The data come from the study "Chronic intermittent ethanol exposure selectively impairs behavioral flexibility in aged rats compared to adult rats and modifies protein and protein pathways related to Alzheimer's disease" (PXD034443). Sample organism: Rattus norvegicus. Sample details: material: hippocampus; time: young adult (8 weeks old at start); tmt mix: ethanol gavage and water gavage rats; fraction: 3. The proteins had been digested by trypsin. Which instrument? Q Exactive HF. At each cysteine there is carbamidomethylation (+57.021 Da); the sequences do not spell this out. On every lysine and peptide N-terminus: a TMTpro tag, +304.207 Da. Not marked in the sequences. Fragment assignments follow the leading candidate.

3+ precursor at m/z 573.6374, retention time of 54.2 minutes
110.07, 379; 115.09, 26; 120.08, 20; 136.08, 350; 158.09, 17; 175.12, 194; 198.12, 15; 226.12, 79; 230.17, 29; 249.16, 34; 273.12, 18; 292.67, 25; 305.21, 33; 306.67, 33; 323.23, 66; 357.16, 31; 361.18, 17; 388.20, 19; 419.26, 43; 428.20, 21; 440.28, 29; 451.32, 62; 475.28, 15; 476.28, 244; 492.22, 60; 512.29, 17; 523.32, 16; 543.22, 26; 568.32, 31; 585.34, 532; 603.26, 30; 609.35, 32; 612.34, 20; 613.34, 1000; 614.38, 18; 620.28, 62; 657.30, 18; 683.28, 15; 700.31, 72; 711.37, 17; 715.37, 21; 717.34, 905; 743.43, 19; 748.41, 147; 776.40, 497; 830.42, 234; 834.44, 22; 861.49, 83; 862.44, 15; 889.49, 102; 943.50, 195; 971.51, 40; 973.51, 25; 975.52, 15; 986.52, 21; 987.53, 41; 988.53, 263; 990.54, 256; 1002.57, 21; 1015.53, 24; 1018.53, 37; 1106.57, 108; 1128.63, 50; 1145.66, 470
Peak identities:
mz,ion
613.34,b3
717.34,y6
585.34,a3
776.40,b4
110.07,immonium H
136.08,immonium Y
476.28,b2
830.42,y7
943.50,y8
175.12,y1
748.41,a4
1106.57,y9
889.49,b5
861.49,a5
226.12,internal PQ
700.31,y6-17
620.28,y5
492.22,y4
419.26,b1
305.21,intact tag
357.16,internal PQM
603.26,y5-17
543.22,internal PQMAD
428.20,internal PQMA
1002.57,b6
273.12,y2-17
158.09,y1-17
361.18,y3
198.12,internal PQ-28
Matches: {"NGHYIIPQMADR": 0.99}
Monoisotopic mass: 1717.8895 Da | Precursor error: +0.5 ppm | Source protein: ARF GTPase-activating protein GIT1 (Git1, Q9Z272) | Location: 243-254 | Neutral mass: 1717.890 Da | Stretches of unproven order: A10-D11